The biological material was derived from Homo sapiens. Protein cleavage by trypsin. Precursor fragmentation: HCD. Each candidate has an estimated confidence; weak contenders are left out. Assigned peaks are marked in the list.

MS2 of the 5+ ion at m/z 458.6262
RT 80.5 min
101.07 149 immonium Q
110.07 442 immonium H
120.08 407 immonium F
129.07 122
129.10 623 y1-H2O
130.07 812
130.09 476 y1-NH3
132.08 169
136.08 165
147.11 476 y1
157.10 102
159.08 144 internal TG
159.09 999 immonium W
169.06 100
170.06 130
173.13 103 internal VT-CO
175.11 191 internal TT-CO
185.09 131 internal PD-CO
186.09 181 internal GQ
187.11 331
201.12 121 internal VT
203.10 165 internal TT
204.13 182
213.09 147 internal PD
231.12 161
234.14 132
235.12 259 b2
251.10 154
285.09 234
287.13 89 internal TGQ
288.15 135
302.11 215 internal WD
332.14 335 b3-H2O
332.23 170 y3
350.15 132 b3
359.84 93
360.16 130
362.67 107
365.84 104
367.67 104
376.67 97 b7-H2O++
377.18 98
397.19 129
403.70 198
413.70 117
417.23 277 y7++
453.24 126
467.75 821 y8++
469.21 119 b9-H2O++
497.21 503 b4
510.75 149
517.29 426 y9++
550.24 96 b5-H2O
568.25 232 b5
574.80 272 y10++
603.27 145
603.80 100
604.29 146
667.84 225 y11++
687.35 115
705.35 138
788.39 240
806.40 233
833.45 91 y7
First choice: HPDFATTGQWDVTTERDGKK [99%]
Molecular formula: C99H149N29O34
Theoretical neutral mass: 2288.0822 Da
Explained intensity: 63%
Bonds covered: 11 of 19
Protein match: Flavin-containing monooxygenase 3 (FMO3, P31513)
Species: Homo sapiens
Measured neutral mass: 2288.095 Da
Order not shown by the fragments: H1-P2, T6-Q9, T14-D17, G18-K19